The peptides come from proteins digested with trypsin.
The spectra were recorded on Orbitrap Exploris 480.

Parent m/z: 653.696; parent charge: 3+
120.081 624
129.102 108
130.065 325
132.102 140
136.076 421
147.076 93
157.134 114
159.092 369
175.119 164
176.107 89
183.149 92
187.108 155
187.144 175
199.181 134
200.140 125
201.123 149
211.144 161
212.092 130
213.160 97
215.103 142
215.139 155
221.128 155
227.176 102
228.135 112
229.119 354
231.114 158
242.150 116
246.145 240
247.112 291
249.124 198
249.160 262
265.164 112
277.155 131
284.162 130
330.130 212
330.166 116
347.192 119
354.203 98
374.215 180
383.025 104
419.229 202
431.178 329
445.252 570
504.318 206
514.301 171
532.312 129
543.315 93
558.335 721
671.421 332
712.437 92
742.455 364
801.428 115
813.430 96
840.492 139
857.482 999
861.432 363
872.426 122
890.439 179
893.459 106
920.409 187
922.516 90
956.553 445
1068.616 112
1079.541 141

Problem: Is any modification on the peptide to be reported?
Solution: No, none.

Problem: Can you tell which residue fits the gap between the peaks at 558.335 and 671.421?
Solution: Taking the difference yields 113.086, in agreement with leucine or isoleucine (L/I), residue mass 113.084.

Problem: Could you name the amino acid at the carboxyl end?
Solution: That is arginine (R).

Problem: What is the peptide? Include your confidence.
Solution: YLAGGNVNTLVDALIAAQR, 0.99

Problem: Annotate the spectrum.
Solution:
  136.076 Imm-Y
  175.119 y1
  242.150 internal LAG
  249.160 a2
  277.155 b2
  374.215 y3
  445.252 y4
  558.335 y5
  671.421 y6
  742.455 y7
  857.482 y8
  872.426 b9-H2O
  890.439 b9
  956.553 y9